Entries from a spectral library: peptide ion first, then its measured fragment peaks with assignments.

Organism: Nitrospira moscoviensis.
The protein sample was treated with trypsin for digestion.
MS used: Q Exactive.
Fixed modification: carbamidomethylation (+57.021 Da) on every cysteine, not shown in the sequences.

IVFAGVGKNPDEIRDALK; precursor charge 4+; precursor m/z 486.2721
136.075	12
141.101	16
143.117	28
147.112	34 y1
158.091	9
169.095	18
171.112	12
175.118	38
185.164	100 a2
186.122	46
191.117	45
203.101	9
213.158	23 b2
217.096	20
219.111	23
219.148	30
226.117	35
234.123	46
240.132	12
247.143	11
260.195	15 y2
262.118	8
276.132	31 internal-FAG
282.155	10
283.142	9
300.167	10 internal-GKN
301.039	9
315.166	10
331.234	11 y3
339.202	8
340.204	9
347.207	17
387.187	12
402.245	9
437.233	37
456.257	12 internal-IRDA
504.940	11
528.288	14 y15^3
528.786	18 y9^2
554.300	13
563.295	10
565.308	49
577.308	11 y16^3
585.812	18 y10^2
586.306	9
586.807	10
587.347	15 b6
634.328	8
678.362	35 y12^2
705.367	38
712.375	87
715.441	13 y6
727.901	12 y13^2
756.409	38 y14^2
776.404	33
791.929	23 y15^2
844.490	11 y7
869.429	19
873.459	42
910.472	10
928.474	11
1039.552	11 y9-17
1056.566	51 y9
1170.604	25 y10
Estimated confidence: near certain, 99%